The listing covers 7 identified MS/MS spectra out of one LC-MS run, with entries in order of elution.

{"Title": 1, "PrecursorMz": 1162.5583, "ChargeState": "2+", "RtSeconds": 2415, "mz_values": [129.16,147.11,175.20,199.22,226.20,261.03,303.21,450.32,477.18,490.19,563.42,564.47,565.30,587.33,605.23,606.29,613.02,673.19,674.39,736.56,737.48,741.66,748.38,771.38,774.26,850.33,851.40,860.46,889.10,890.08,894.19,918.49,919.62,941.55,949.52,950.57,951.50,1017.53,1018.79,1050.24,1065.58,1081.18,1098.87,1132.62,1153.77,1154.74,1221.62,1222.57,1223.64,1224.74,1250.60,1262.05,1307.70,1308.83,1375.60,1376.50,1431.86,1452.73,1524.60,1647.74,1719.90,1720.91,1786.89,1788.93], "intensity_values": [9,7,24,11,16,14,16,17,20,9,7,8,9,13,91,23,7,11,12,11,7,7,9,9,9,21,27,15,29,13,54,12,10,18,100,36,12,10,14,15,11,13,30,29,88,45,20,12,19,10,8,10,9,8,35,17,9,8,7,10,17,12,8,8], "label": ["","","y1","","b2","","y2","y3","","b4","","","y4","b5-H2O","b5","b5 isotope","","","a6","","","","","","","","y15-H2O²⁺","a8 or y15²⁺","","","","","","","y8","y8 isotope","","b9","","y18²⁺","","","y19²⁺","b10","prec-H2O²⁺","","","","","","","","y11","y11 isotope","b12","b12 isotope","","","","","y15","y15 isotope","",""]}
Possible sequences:
1) KPTYDPVSEDQDPLSSDFKR (99%)
Formula: C101H154N26O37; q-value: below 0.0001; Measured neutral mass: 2323.102 Da

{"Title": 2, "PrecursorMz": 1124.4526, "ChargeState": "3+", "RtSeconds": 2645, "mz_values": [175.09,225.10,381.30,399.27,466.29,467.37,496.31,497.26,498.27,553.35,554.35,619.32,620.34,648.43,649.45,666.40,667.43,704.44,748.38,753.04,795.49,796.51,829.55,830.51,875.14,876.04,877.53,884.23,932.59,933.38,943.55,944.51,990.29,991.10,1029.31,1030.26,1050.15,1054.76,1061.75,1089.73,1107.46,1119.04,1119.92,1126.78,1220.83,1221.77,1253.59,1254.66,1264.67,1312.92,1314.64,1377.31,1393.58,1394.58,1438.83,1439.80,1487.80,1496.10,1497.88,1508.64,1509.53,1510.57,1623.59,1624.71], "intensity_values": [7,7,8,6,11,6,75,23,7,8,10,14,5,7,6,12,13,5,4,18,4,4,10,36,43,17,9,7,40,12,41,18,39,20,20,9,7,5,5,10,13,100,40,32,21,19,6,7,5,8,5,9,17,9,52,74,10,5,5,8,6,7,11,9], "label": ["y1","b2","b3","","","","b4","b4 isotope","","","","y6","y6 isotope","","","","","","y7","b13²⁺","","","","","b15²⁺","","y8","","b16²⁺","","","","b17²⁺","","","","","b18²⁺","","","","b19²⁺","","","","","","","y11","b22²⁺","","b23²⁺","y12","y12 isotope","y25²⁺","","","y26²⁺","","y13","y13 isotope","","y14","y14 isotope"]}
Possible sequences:
1) SHRDPFFGGMTRDEDDDEEEEEEGGSWGR (99%)
Formula: C138H195N41O57S; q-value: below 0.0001; Measured neutral mass: 3370.336 Da

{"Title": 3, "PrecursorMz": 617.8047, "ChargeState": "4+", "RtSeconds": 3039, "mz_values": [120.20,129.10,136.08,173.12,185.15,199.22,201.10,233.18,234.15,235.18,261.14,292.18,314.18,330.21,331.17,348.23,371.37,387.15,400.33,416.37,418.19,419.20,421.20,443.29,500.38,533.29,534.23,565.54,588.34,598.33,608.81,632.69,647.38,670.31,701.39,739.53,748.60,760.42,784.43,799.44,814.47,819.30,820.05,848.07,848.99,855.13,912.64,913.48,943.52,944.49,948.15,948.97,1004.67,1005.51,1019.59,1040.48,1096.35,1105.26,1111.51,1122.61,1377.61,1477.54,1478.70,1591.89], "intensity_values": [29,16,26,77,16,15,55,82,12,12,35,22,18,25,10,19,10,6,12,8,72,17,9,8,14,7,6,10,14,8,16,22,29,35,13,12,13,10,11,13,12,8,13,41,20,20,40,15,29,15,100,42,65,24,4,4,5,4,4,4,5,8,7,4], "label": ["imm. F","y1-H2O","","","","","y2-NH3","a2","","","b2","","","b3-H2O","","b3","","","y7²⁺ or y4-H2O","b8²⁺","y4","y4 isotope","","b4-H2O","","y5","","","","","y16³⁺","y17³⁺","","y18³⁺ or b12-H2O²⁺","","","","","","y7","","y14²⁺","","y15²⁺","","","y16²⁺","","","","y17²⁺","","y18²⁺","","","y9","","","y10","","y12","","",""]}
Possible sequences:
1) IFSIIAEGEMHEAIKHEDPCAK (90%)
Measured neutral mass: 2467.190 Da

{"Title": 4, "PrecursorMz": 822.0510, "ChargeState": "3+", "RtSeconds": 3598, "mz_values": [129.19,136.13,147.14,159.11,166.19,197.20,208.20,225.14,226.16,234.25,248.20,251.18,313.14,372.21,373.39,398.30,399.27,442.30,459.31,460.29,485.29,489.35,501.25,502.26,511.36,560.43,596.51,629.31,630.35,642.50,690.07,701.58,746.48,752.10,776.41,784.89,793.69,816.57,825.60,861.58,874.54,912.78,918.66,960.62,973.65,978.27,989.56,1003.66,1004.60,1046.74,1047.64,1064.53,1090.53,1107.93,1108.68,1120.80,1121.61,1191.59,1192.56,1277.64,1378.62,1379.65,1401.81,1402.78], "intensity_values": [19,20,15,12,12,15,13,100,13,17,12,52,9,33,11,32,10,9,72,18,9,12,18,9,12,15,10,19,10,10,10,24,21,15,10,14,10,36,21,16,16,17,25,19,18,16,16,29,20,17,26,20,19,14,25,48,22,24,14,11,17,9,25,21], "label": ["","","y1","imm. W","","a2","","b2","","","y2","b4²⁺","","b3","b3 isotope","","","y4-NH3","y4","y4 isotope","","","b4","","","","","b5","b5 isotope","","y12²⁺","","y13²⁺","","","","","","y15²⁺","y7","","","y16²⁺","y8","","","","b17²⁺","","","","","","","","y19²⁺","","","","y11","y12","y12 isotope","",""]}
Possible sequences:
1) SHFEQWGTLTDCVVMRDPNTK (90%)
Measured neutral mass: 2463.131 Da

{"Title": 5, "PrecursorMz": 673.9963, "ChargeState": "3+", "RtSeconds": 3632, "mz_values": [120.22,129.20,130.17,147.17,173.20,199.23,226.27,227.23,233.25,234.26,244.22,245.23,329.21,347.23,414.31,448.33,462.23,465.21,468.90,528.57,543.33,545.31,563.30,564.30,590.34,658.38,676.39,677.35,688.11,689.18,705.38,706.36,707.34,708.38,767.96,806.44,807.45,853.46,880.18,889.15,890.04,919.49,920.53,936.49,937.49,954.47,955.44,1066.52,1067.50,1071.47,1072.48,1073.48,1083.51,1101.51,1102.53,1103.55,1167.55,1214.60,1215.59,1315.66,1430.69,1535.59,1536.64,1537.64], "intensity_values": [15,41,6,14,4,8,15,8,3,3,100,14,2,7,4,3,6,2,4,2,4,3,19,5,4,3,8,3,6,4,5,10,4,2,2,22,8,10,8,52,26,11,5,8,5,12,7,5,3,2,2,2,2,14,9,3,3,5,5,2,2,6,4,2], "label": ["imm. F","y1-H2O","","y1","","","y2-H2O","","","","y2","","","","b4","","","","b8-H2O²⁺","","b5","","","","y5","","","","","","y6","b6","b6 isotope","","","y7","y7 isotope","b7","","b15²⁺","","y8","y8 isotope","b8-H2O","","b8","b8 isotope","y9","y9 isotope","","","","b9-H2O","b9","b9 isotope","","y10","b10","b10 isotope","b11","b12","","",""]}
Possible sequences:
1) KIGDEYFTFITDCKDPK (90%)
Measured neutral mass: 2018.967 Da

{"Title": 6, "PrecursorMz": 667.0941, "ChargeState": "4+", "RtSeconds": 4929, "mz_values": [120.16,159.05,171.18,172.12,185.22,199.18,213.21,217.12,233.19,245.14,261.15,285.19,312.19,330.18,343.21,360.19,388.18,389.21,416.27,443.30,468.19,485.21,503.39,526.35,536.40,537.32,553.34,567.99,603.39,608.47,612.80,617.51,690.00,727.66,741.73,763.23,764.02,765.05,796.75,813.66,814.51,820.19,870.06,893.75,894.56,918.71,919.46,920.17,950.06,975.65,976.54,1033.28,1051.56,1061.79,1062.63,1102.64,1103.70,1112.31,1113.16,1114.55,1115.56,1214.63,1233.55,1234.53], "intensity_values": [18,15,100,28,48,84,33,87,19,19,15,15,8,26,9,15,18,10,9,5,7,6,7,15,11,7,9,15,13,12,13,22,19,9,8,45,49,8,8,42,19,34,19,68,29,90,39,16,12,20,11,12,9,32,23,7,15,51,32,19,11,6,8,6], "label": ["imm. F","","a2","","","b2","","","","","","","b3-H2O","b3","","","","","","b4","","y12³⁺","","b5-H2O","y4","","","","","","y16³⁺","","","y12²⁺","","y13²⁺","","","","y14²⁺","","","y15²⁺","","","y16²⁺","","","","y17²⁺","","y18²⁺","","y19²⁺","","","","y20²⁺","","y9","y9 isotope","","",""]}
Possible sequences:
1) VVMITGDNPLTACHVAQELHFIEK (90%)
Measured neutral mass: 2664.347 Da

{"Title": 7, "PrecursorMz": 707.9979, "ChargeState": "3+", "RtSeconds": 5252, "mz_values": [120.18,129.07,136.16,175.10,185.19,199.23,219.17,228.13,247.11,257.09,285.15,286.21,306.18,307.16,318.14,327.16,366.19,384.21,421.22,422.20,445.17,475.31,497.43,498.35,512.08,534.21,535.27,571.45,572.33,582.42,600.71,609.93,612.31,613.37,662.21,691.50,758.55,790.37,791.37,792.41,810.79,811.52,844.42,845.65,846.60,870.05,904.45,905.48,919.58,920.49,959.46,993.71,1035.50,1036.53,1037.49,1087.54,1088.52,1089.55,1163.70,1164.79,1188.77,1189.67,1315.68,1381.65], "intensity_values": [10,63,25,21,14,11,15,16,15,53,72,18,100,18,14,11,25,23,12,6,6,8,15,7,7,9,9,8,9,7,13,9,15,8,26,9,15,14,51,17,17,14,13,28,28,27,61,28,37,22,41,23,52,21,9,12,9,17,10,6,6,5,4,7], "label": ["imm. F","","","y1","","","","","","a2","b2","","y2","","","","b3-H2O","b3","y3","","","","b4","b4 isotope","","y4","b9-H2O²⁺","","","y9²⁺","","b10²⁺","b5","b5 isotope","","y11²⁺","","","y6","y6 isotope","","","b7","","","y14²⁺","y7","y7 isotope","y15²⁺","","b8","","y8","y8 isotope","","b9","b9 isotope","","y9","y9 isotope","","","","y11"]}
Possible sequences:
1) HFVLDECDKMLEQLDMR (90%)
Measured neutral mass: 2120.972 Da

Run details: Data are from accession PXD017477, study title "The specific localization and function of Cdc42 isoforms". The biological material was derived from Homo sapiens. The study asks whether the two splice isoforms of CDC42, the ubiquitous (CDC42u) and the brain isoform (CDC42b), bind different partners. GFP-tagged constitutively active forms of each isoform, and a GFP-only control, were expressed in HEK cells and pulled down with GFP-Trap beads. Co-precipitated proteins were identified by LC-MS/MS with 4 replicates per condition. Digest: trypsin. Mass spectrometer Orbitrap Fusion, fragmentation HCD. Fragment masses are of low resolution, good to about 0.5 m/z.